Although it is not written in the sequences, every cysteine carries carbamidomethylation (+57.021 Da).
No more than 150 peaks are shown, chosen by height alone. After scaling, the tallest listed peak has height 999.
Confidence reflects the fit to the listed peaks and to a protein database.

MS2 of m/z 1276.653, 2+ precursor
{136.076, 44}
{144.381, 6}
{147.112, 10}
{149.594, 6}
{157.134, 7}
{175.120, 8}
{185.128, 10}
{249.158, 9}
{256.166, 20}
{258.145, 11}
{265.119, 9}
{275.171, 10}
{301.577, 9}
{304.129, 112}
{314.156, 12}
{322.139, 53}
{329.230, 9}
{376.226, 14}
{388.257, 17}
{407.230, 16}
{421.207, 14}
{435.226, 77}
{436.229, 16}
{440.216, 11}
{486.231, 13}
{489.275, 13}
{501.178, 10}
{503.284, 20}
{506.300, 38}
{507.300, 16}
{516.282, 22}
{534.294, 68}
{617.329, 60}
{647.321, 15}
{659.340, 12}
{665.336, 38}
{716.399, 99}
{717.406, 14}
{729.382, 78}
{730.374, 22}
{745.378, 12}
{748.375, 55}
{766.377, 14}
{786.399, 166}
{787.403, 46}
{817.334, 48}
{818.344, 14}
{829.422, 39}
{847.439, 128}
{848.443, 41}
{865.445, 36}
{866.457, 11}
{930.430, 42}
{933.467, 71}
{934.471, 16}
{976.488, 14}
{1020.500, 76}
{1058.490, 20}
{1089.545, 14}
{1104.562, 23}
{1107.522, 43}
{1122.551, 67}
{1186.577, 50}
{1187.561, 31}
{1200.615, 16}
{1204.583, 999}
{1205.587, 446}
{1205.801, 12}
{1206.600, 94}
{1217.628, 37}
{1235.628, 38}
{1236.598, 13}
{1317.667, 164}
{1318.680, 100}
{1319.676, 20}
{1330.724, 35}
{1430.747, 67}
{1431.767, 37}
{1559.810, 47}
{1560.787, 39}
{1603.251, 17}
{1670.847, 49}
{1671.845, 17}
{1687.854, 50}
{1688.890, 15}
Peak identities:
- y1 +K, 147.112
- y2 +Q, 275.171
- y3 +L, 388.257
- y4 +D, 503.284
- y6 +PE, 729.382
- y7 +G, 786.399
- y8 +F, 933.467
- y9 +S, 1020.500
- y10 +S, 1107.522
- y11 +P, 1204.583
- y12 +L, 1317.667
- y12(2+), 659.340
- y13 +L, 1430.747
- y14 +E, 1559.810
- y15 +Q, 1687.854
- b3 +GTY, 322.139
- b4 +I, 435.226
- b5 +V, 534.294
- b6 +M, 665.336
- b7 +T, 766.377
- b8 +V, 865.445
- b10 +QE, 1122.551
- b11 +L, 1235.628
- y2-17, 258.145
- y11-18, 1186.577
- y11-17, 1187.561
- y15-17, 1670.847
- b3-18, 304.129
- b5-18, 516.282
- b6-18, 647.321
- b7-18, 748.375
- b8-18, 847.439
- b9-17, 976.488
- b11-18, 1217.628
- b12-18, 1330.724
- a4, 407.230
- a5, 506.300
- int(TY), 265.119
- int(YIV), 376.226
- imm(Y), 136.076
- b4 iso1, 436.229
- a5 iso1, 507.300
- y7 iso1, 787.403
- b8-18 iso1, 848.443
- y8 iso1, 934.471
- y11 iso1, 1205.587
- y11 iso2, 1206.600
- y12 iso1, 1318.680
- y12 iso2, 1319.676
- y15-17 iso1, 1671.845
Proposed peptide: GTYIVMTVQELLPSSFGPEDLQK
Match confidence: high, 99%
Could also be: none
Modified residues: none
Molecular formula: C115H182N26O37S
Explained intensity: 84%
From protein: Cytidine deaminase (CDA, P32320)
Residues: 122-144

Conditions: The sample was prepared from Homo sapiens. Spectra were acquired by HCD fragmentation.